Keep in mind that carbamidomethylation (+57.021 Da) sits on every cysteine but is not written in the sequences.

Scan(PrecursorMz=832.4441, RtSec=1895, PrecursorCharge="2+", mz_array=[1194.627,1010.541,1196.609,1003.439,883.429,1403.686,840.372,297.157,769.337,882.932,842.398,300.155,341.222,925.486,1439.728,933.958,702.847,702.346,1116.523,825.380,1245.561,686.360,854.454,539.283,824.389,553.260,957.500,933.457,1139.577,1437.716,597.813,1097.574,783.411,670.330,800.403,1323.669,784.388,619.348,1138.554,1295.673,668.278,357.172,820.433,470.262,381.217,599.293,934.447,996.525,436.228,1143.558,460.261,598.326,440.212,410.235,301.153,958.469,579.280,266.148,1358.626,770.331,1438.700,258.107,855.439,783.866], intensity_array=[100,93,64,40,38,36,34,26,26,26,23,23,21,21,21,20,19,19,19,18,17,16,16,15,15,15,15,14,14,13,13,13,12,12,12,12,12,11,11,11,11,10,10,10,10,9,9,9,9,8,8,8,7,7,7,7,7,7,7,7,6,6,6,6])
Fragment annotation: 341.222 b3, 436.228 y4, 470.262 b4, 597.813 y12(2+), 599.293 y5, 670.330 y6, 783.411 y7, 854.454 y8, 925.486 y9, 996.525 y10, 1097.574 y11, 1194.627 y12, 1323.669 y13, 1437.716 y14
Call: ILNEPTAAALAYGFGR (prob. 70%); or IINEPTAAALAYGFGR (prob. 30%)
The sequence fits with Ile and with Leu.
Probable second peptide in the scan: EVNTGNNLPAQIELYATDGDAYK, 3+, precursor 832.73. Ions: 553.260 y5, 769.337 y7, 840.372 y8, 842.398 b8, 1003.439 y9, 1116.523 y10, 1138.554 b11, 1245.561 y11

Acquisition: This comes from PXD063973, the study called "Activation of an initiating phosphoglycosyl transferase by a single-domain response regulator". Sample from Myxococcus xanthus DK 1622. Sample conditions: strain: DK1622 background; material: cells. Peptides were produced with trypsin as the protease. Instrument = Orbitrap Exploris 480; fragmentation = HCD.